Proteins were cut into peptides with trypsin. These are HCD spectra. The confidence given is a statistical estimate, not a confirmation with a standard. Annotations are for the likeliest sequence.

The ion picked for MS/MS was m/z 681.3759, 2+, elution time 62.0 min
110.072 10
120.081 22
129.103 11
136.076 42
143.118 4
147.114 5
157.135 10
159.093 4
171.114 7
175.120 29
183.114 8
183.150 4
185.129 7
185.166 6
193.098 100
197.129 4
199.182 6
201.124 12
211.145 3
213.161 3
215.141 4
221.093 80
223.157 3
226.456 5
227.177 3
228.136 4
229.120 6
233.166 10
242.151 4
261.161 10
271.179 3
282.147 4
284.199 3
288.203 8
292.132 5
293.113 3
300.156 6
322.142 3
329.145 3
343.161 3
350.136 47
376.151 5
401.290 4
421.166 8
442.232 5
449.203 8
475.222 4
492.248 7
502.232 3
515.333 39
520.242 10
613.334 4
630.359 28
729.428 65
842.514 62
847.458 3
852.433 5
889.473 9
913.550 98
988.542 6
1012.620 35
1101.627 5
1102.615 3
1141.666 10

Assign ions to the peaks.
y1 (175.120) | y2 (288.203) | y3 (401.290) | y4 (515.333) | y5 (630.359) | y6 (729.428) | y7 (842.514) | y8 (913.550) | y9 (1012.620) | y10 (1141.666) | b2 (221.093) | b3 (350.136) | b4 (449.203) | b5 (520.242) | y2-NH3 (271.179) | y5-NH3 (613.334) | b5-H2O (502.232) | a2 (193.098) | a3 (322.142) | a5 (492.248) | internal VA-CO (143.118) | internal AI-CO (157.135) | internal VA (171.114) | internal AI (185.129) | internal IV-CO (185.166) | internal LI-CO (199.182) | internal EV-CO (201.124) | internal IV (213.161) | internal LI (227.177) | internal NL (228.136) | internal EV (229.120) | internal EVA-H2O (282.147) | internal VAI (284.199) | internal YE (293.113) | internal EVA (300.156) | internal VDN (329.145) | internal DNL (343.161) | internal IVDN (442.232) | imm. Y (136.076)

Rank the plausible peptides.
GYEVAIVDNLIR (confidence 99%)